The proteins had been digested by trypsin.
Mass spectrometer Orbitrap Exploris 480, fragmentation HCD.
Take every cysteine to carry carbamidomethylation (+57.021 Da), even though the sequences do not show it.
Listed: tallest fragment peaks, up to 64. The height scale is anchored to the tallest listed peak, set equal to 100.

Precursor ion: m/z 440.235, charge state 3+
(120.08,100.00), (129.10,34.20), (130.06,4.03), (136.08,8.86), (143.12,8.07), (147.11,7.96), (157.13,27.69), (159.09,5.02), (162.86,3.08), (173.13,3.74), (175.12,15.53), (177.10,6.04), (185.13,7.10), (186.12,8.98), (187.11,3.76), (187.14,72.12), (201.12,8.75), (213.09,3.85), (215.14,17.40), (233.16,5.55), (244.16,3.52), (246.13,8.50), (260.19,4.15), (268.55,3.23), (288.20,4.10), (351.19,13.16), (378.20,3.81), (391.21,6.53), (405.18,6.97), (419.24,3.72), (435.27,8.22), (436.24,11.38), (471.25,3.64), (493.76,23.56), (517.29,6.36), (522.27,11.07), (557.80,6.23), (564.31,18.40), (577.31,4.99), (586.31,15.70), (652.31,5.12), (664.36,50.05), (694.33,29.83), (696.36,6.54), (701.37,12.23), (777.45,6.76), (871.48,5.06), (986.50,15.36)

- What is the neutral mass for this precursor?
  1317.683 Da, where the mass equals 3 times (m/z − 1.00728).

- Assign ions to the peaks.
  175.12 is y1 | 288.20 is y2 | 435.27 is y3 | 564.31 is y4 | 701.37 is y5 | 351.19 is y5++ | 871.48 is y7 | 436.24 is y7++ | 986.50 is y8 | 493.76 is y8++ | 557.80 is y9++ | 586.31 is y10++ | 391.21 is y10+++ | 378.20 is b7++ | 577.31 is y10-H2O++ | 177.10 is a2 | 186.12 is int GK | 120.08 is Imm-F

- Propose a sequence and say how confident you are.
  FGKDGIHEFLR, probability 99%